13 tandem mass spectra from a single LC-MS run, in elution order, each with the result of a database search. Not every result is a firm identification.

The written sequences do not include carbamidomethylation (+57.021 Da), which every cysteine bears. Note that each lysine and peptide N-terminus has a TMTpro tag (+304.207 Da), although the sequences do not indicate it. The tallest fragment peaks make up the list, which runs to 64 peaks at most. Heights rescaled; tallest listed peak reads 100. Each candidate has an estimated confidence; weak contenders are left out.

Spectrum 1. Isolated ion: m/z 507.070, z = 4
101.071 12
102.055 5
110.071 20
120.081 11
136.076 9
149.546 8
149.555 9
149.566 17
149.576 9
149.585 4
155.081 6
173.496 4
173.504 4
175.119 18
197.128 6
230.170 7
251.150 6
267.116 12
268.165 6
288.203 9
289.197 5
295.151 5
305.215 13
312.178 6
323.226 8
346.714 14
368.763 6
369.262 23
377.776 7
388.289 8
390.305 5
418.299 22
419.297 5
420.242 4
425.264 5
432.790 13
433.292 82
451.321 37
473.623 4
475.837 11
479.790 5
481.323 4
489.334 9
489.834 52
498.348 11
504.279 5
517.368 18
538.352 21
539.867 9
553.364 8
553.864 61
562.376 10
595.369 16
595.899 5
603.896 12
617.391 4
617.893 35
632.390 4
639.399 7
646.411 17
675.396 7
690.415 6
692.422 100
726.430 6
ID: KQLQQVPGLLHR, probability 99%
Modified residues: only the fixed ones
Fragment matches: 101.071 = immonium Q, 110.071 = immonium H, 155.081 = internal PG, 175.119 = y1, 197.128 = internal VP, 251.150 = internal LH, 268.165 = internal PGL, 295.151 = y2-NH3, 305.215 = intact tag, 312.178 = y2, 346.714 = y6++, 369.262 = b1++, 425.264 = y3, 433.292 = b2++, 481.323 = b3-NH3++, 489.834 = b3++, 538.352 = y4, 553.864 = b4++, 595.369 = y5, 617.893 = b5++, 675.396 = y6-NH3, 692.422 = y6

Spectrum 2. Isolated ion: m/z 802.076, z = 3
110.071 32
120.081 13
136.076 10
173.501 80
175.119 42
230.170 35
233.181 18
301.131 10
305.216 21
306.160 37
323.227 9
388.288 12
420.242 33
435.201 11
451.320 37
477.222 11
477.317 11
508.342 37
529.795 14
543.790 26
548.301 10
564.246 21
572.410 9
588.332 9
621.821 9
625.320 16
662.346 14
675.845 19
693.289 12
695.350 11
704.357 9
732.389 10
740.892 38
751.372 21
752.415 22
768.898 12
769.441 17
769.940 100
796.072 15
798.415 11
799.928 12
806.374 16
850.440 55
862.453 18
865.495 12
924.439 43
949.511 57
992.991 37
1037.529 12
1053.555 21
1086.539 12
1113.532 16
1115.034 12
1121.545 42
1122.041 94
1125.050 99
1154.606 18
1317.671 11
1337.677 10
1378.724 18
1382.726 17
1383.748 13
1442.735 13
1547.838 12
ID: DAGNFDQNKLEEEMR, probability 99%
Modified residues: only the fixed ones
Fragment matches: 120.081 = immonium F, 175.119 = y1, 305.216 = intact tag, 306.160 = y2, 420.242 = b1, 435.201 = y3, 548.301 = b3, 564.246 = y4, 662.346 = b4, 693.289 = y5, 740.892 = y9++, 796.072 = precursor-H2O+++, 799.928 = b9++, 806.374 = y6, 924.439 = b6, 992.991 = y14++
Likely also present: GQTCVVHYTGMLEDGK (3+, m/z 801.75): 451.320 = y1, 508.342 = y2, 751.372 = b4, 752.415 = y4, 850.440 = b5, 865.495 = y5, 949.511 = b6, 1053.555 = y7, 1154.606 = y8, 1317.671 = y9

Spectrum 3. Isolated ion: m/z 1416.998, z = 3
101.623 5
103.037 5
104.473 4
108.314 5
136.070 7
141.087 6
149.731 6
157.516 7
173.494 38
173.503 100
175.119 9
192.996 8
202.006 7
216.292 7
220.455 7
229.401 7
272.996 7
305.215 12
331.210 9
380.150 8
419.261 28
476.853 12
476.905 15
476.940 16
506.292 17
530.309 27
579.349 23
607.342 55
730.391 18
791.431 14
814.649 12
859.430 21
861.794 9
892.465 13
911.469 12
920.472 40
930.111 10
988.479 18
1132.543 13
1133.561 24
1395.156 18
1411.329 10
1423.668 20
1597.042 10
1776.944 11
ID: NSTPSEPDSGQGPPAEEEEGEEEAAKEEAEAQGVR, probability 90%
Modified residues: only the fixed ones
Fragment matches: 175.119 = y1, 305.215 = intact tag, 331.210 = y3, 419.261 = b1, 506.292 = b2, 530.309 = y5, 579.349 = a3, 607.342 = b3, 730.391 = y7, 791.431 = b5, 859.430 = y8, 920.472 = b6, 988.479 = y9, 1132.543 = b8, 1411.329 = precursor-NH3+++

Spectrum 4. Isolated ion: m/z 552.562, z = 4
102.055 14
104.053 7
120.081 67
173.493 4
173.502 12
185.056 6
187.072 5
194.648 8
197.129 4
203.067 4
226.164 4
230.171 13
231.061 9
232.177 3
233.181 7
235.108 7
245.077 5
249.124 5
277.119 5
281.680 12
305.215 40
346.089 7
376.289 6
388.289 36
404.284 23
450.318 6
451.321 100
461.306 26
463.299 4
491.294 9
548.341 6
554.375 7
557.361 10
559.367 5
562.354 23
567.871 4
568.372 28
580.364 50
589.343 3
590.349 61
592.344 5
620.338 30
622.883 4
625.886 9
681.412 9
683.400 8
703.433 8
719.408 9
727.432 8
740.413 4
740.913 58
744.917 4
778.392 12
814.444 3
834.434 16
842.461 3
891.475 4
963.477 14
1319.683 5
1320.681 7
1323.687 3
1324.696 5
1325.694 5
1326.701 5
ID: VGELKDDDFEK, probability 90%
Modified residues: only the fixed ones
Fragment matches: 102.055 = immonium E, 120.081 = immonium F, 187.072 = internal GE, 203.067 = internal DD-CO, 226.164 = y1++, 231.061 = internal DD, 249.124 = internal FE-CO, 277.119 = internal FE, 281.680 = y2-H2O++, 305.215 = intact tag, 346.089 = internal DDD, 376.289 = a1, 404.284 = b1, 451.321 = y1, 461.306 = b2, 548.341 = internal KD, 559.367 = b5-H2O++, 562.354 = a3, 568.372 = b5++, 580.364 = y2, 590.349 = b3, 625.886 = b6++, 683.400 = b7++, 703.433 = b4, 727.432 = y3, 740.913 = b8++, 778.392 = internal KDDD, 814.444 = b9++, 842.461 = y4

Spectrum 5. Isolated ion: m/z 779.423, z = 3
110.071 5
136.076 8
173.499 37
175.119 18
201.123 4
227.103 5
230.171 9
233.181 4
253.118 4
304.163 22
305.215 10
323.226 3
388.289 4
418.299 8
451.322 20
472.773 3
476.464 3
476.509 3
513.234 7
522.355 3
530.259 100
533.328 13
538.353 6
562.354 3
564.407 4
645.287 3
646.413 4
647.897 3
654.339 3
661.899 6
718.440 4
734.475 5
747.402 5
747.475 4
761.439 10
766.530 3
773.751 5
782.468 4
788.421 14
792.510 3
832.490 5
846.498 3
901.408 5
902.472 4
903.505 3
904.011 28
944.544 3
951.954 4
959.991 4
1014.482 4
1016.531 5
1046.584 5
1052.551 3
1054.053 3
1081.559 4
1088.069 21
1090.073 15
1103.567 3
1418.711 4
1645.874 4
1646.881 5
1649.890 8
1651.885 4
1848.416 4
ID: IDLDKELQQDPEER, probability 99%
Modified residues: only the fixed ones
Fragment matches: 175.119 = y1, 227.103 = internal PE, 304.163 = y2, 305.215 = intact tag, 418.299 = b1, 513.234 = y4-NH3, 530.259 = y4, 533.328 = b2, 562.354 = internal KE, 645.287 = y5, 646.413 = b3, 661.899 = b6++, 718.440 = b7++, 761.439 = b4, 773.751 = precursor-NH3+++, 782.468 = b8++, 788.421 = y10++, 846.498 = b9++, 901.408 = y7, 902.472 = y12++, 904.011 = b10++, 959.991 = y13++, 1014.482 = y8

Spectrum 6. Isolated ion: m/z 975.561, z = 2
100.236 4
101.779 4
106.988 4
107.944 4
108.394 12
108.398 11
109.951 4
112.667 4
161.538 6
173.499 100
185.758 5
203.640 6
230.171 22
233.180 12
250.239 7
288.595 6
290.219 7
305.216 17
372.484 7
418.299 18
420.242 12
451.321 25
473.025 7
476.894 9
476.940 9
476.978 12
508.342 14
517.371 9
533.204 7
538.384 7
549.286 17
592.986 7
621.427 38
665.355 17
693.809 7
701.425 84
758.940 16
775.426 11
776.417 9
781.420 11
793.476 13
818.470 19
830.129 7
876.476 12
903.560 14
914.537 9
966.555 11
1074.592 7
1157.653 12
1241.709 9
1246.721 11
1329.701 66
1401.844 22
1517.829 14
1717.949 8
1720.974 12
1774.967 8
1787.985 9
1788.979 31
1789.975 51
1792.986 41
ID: EDLRLPEGDLGK, probability 99%
Modified residues: only the fixed ones
Fragment matches: 305.216 = intact tag, 451.321 = y1, 508.342 = y2, 549.286 = b2, 621.427 = y3, 665.355 = b9++, 701.425 = y10++, 758.940 = y11++, 793.476 = y5, 818.470 = b4, 914.537 = b5-NH3, 966.555 = precursor-H2O++, 1157.653 = b7, 1329.701 = b9, 1401.844 = y10

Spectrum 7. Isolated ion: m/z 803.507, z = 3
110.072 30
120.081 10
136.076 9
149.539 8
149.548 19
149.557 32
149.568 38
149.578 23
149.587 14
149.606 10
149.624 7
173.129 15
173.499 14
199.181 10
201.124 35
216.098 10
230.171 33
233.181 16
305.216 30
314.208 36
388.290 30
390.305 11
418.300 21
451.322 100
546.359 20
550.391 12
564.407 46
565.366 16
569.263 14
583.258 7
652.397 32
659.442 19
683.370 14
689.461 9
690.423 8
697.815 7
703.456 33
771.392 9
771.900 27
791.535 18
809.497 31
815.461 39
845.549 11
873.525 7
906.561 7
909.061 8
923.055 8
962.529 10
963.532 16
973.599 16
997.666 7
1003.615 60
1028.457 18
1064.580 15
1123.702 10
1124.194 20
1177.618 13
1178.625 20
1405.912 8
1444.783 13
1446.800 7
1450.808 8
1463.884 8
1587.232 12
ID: LQLSVQKPDQVIK, probability 99%
Modified residues: only the fixed ones
Fragment matches: 305.216 = intact tag, 390.305 = a1, 418.300 = b1, 451.322 = y1, 546.359 = b2, 564.407 = y2, 659.442 = b3, 703.456 = b7++, 791.535 = y4, 809.497 = b9++, 845.549 = b5, 873.525 = b10++, 906.561 = y5, 923.055 = b11++, 973.599 = b6, 1003.615 = y6, 1405.912 = b7

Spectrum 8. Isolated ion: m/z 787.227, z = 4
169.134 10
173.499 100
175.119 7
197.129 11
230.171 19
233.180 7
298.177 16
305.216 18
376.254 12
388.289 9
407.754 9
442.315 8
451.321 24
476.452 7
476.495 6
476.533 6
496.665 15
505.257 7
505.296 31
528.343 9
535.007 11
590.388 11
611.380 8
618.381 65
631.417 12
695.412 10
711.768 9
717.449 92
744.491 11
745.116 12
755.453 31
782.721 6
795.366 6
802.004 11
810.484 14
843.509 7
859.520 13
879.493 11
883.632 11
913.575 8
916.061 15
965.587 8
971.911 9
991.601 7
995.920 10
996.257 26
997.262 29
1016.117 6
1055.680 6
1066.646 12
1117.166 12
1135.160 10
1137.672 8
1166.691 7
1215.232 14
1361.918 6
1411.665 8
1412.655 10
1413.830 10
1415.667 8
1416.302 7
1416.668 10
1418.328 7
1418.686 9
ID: AEIVPVTTTVLDDKGDKK, probability 99%
Modified residues: only the fixed ones
Fragment matches: 169.134 = internal VP-CO, 197.129 = internal VP, 298.177 = internal PVT, 305.216 = intact tag, 376.254 = b1, 442.315 = y2++, 451.321 = y1, 496.665 = y5+++, 505.296 = b2, 528.343 = y4++, 535.007 = y6+++, 590.388 = a3, 618.381 = b3, 717.449 = b4, 744.491 = y5++, 745.116 = y12+++, 782.721 = precursor-H2O++++, 802.004 = y6++, 810.484 = y14+++, 843.509 = y15+++, 859.520 = y7++, 883.632 = y2, 913.575 = b6, 916.061 = y8++, 965.587 = y9++, 1016.117 = y10++, 1055.680 = y4, 1066.646 = y11++, 1117.166 = y12++, 1166.691 = y13++, 1215.232 = y14++

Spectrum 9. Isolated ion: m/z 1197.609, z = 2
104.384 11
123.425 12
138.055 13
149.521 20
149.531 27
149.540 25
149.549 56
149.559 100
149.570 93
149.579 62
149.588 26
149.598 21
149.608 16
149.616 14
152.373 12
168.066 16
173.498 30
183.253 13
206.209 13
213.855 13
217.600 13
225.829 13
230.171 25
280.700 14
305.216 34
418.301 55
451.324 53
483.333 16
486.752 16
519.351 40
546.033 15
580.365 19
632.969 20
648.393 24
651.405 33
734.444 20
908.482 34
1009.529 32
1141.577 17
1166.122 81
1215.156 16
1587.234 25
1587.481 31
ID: LTEMETM(+15.99)QSQLMAEK, probability 60% or LTEMETMQSQLM(+15.99)AEK, probability 35%
Fragment matches for the first candidate: 305.216 = intact tag, 418.301 = b1, 451.324 = y1, 519.351 = b2, 580.365 = y2, 648.393 = b3, 651.405 = y3, 908.482 = b5, 1009.529 = b6

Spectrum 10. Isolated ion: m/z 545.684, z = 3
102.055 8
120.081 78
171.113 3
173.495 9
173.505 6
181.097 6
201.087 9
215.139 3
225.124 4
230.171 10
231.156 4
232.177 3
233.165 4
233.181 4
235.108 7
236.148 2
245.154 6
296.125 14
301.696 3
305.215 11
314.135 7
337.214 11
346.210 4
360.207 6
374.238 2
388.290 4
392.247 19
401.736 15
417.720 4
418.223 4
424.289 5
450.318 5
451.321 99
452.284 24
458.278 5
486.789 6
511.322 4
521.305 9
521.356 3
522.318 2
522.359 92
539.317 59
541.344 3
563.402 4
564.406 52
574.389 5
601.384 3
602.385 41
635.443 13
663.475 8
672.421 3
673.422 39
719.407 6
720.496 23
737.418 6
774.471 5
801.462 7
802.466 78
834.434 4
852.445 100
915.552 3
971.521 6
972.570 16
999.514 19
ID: SPLAELGVLK, probability 99%
Modified residues: only the fixed ones
Fragment matches: 102.055 = immonium E, 305.215 = intact tag, 392.247 = b1, 451.321 = y1, 564.406 = y2, 574.389 = a3, 602.385 = b3, 663.475 = y3, 673.422 = b4, 720.496 = y4, 774.471 = a5, 802.466 = b5, 915.552 = b6, 972.570 = b7
Likely also present: FSPTDFLAK (3+, m/z 545.32): 522.359 = y2, 539.317 = b2, 635.443 = y3, 737.418 = b4, 852.445 = b5, 999.514 = b6

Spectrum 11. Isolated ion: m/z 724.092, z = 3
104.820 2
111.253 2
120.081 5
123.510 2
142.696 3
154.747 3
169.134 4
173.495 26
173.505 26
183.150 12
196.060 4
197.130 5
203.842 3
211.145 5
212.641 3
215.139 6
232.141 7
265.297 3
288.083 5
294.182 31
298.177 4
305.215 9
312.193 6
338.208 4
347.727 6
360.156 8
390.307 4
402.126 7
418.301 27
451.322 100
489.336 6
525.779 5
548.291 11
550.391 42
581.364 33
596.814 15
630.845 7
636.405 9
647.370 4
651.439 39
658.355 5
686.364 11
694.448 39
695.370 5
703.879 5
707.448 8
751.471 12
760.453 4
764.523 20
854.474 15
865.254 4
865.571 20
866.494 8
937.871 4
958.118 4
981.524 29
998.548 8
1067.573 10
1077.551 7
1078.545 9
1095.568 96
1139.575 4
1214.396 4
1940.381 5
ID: IYIGDDNPLTLTVK, probability 99%
Modified residues: only the fixed ones
Fragment matches: 183.150 = internal PL-CO, 197.130 = internal LT-H2O, 211.145 = internal PL, 215.139 = internal LT, 288.083 = internal GDD, 294.182 = internal PLT-H2O, 305.215 = intact tag, 312.193 = internal PLT, 390.307 = a1, 402.126 = internal GDDN, 418.301 = b1, 451.322 = y1, 550.391 = y2, 581.364 = b2, 651.439 = y3, 694.448 = b3, 751.471 = b4, 764.523 = y4, 865.571 = y5, 866.494 = b5, 981.524 = b6, 1067.573 = a7, 1077.551 = b7-H2O, 1078.545 = b7-NH3, 1095.568 = b7

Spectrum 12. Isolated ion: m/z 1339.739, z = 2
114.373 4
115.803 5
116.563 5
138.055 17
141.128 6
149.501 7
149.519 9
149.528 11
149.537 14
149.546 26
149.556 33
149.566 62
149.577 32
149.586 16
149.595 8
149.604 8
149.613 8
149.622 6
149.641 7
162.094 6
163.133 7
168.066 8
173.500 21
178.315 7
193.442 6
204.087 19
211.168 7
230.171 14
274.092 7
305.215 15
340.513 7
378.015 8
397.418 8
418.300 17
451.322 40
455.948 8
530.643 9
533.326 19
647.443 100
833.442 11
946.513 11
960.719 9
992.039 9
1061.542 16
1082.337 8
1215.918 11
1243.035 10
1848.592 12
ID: LDGNELDLSLSDLNEVPVK, probability 90%
Modified residues: only the fixed ones
Fragment matches: 305.215 = intact tag, 418.300 = b1, 451.322 = y1, 533.326 = b2, 647.443 = y3, 833.442 = b5, 946.513 = b6, 1061.542 = b7

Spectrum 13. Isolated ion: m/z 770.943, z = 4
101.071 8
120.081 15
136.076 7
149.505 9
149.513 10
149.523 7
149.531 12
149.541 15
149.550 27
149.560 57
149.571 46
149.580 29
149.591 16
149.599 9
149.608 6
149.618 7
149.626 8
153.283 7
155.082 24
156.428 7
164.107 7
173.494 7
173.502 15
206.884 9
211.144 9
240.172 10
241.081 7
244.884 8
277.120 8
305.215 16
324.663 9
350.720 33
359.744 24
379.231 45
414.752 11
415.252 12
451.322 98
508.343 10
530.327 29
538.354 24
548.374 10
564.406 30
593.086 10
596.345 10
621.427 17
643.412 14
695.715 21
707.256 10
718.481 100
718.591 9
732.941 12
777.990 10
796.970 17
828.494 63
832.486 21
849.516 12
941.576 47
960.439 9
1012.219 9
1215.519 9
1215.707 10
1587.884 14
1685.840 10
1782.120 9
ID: GPAIGGALPGISIQGPEGNLQMPGIK, probability 90%
Modified residues: only the fixed ones
Fragment matches: 101.071 = immonium Q, 305.215 = intact tag, 359.744 = y4++, 451.322 = y1, 530.327 = b3, 564.406 = y2, 596.345 = internal PGISIQ, 621.427 = y3, 643.412 = b4, 718.481 = y4, 828.494 = b7, 849.516 = y5, 941.576 = b8

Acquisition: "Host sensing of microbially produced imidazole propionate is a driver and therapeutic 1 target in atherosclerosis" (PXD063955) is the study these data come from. The sample comes from Mus musculus. Peptides were generated by digestion with trypsin. Instrument: Orbitrap Fusion (fragmentation by HCD).